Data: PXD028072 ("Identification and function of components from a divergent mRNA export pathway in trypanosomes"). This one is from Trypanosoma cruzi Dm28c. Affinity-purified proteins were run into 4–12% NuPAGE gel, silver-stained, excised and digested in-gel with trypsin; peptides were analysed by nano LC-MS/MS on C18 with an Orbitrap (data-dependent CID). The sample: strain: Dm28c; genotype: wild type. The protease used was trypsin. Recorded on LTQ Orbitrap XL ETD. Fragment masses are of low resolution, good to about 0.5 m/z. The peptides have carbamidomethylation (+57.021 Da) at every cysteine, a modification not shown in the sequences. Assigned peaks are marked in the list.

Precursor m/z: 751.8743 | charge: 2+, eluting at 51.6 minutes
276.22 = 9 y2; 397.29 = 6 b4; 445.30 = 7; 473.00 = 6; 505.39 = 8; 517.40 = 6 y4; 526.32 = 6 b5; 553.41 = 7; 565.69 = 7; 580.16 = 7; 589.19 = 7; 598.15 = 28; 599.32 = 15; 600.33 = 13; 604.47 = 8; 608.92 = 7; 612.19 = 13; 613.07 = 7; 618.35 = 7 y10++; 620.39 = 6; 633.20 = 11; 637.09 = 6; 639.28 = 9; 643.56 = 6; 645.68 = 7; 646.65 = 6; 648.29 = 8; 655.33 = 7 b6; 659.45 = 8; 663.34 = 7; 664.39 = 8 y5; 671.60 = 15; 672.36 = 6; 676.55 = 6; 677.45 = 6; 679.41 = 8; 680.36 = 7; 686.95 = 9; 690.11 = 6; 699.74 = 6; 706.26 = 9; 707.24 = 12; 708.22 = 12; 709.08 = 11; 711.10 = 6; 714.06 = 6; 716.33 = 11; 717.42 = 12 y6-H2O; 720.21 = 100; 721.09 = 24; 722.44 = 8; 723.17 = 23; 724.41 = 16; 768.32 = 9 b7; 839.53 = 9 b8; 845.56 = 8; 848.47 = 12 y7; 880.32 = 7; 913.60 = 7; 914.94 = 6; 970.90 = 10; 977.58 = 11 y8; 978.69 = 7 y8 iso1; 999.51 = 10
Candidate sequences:
#1 (-17.03)-QGVEEELAM(+15.99)LKEK (confidence 99%)
Modified residues: cyclisation to pyroglutamate on the N-terminus and oxidation on M9
Formula: C64H107N15O24S
Calculated monoisotopic mass: 1501.7334 Da
Share of listed intensity explained: 16%
Backbone bonds with an ion: 8 of 12
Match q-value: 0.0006
Protein's organism: Trypanosoma cruzi
Observed mass: 1501.734 Da
Order not fixed by the main ion series: Q1-V3, L10-K11, E12-K13